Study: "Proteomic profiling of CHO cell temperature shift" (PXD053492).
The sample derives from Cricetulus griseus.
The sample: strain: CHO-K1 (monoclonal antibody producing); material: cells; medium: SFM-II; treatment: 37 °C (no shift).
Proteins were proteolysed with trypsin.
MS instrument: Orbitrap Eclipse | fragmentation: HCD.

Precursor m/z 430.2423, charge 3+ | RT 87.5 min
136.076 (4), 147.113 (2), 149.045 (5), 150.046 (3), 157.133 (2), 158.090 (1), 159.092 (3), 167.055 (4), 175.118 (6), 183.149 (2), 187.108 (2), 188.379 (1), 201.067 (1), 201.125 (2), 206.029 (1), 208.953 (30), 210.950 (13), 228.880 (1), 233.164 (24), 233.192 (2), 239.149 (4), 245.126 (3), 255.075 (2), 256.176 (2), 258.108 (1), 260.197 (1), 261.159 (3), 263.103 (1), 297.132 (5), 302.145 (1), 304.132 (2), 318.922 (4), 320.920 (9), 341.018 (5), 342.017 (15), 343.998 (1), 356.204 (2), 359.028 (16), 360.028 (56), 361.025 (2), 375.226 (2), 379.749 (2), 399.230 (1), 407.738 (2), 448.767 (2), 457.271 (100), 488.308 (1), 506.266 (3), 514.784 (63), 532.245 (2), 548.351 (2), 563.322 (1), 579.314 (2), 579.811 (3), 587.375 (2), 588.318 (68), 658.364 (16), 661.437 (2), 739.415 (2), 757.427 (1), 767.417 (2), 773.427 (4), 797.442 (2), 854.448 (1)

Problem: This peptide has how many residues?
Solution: Residue count: 10.

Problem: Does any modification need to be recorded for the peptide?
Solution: The answer is no.

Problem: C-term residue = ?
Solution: Arginine, written R.

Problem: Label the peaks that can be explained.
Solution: 175.118 is y1, 658.364 is y5, 407.738 is y6²⁺, 457.271 is y7²⁺, 514.784 is y8²⁺, 588.318 is y9²⁺, 261.159 is b2, 158.090 is y1-NH3, 245.126 is y2-NH3, 797.442 is y6-NH3, 506.266 is y8-NH3²⁺, 579.314 is y9-H2O²⁺, 579.811 is y9-NH3²⁺, 233.164 is a2, 256.176 is int VR, 263.103 is int FD, 159.092 is imm. W

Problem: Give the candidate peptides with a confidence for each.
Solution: LFDVRPIWSR
Estimated probability: 99%
Runners-up: none close